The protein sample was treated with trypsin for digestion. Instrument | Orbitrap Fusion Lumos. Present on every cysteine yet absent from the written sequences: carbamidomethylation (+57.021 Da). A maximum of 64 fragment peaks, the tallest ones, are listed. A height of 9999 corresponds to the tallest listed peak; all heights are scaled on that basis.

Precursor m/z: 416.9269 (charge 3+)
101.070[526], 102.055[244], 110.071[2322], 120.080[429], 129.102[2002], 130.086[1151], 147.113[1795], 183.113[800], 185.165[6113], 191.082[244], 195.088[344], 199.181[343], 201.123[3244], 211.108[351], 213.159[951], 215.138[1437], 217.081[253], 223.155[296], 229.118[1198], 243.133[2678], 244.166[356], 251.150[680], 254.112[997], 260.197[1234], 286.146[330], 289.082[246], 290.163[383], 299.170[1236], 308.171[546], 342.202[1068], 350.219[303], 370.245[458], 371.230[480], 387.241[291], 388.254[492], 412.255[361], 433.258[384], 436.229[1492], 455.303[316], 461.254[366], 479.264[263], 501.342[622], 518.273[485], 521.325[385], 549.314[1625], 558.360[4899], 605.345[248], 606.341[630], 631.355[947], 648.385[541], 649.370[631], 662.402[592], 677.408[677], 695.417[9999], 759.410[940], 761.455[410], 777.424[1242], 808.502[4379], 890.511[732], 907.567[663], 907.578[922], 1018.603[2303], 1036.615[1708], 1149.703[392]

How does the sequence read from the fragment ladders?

From precursor m/z 416.9269 and charge 3+, the neutral mass comes to 1247.759 Da.

y series, read from the C-terminus, starting from water plus a proton (19.018):
y1 147.113: +128.095 = K
y2 260.197: +113.084 = L/I
y3 388.254: +128.057 = Q
y4 501.342: +113.088 = L/I
y5 558.360: +57.018 = G
y6 695.417: +137.057 = H
y7 808.502: +113.085 = L/I
y8 907.567: +99.065 = V
y9 1036.615: +129.048 = E
y10 1149.703: +113.088 = L/I
Last y ion to MH+: 99.06 = V

b series, N-terminal end first, starting from the mass of a proton (1.007):
b2 213.159: +212.152 = a gap, perhaps L/I + V
b3 342.202: +129.043 = E

For the matched peptide, VIEVLHGLQLK, the calculated mass is 1247.760 Da. The steps do not tell L from I, so the letters chosen there are not shown by the ladders.

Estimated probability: 99%
Marked peaks: y1 = 147.113; y2 = 260.197; y3 = 388.254; y4 = 501.342; y5 = 558.360; y6 = 695.417; y7 = 808.502; y8 = 907.567; y9 = 1036.615; y10 = 1149.703; b2 = 213.159; b3 = 342.202; y1-H2O = 129.102; y1-NH3 = 130.086; y3-H2O = 370.245; y3-NH3 = 371.230; y9-H2O = 1018.603; a2 = 185.165; int. HG = 195.088; int. EV-CO = 201.123; int. EV-H2O = 211.108; int. IE-CO = 215.138; int. LH-CO = 223.155; int. EV = 229.118; int. IE = 243.133; int. LH = 251.150; int. GLQ = 299.170; int. LHG = 308.171; int. VLH = 350.219; int. GLQL = 412.255; int. HGLQ = 436.229; int. EVLH = 479.264; Q immonium = 101.070; E immonium = 102.055; H immonium = 110.071